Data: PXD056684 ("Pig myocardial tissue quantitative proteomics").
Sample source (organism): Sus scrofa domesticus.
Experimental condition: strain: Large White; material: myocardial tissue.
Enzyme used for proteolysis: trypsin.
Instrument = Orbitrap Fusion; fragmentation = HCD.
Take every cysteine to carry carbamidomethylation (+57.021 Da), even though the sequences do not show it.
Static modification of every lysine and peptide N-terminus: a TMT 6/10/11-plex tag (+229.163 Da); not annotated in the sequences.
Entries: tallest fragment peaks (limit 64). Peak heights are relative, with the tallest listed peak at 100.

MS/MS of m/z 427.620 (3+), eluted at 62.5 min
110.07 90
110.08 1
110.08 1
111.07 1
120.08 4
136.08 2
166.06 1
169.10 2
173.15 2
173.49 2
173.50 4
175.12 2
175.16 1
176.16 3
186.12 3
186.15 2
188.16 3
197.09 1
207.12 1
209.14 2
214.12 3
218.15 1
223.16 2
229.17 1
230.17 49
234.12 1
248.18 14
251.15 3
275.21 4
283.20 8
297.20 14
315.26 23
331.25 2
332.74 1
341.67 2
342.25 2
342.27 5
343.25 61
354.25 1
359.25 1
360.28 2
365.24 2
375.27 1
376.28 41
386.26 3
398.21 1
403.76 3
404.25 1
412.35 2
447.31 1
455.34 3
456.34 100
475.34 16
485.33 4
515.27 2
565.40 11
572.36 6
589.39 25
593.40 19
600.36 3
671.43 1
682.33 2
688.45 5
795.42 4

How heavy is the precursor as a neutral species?
The expression (m/z − 1.00728) × 3 evaluates to 1279.838 Da.

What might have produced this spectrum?
- ILHVNVK [99%]

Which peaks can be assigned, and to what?
456.34 [b2], 110.07 [imm(H)], 343.25 [b1], 230.17 [whole tag], 376.28 [y1], 589.39 [y3], 315.26 [a1], 593.40 [b3], 475.34 [y2], 297.20 [b3^2], 565.40 [a3], 572.36 [y3-NH3], 688.45 [y4], 186.12 [int(VN-CO)], 214.12 [int(VN)], 251.15 [int(LH)], 403.76 [b5^2], 223.16 [int(LH-CO)], 359.25 [y1-NH3], 671.43 [y4-NH3]

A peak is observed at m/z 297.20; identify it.
The identity of the m/z 297.20 peak is b3^2: the first 3 residues (ILH), charge 2+.

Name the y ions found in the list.
y1, y2, y3 and y4.

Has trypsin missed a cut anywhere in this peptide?
No missed sites.

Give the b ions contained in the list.
b1, b2, b3 and b5.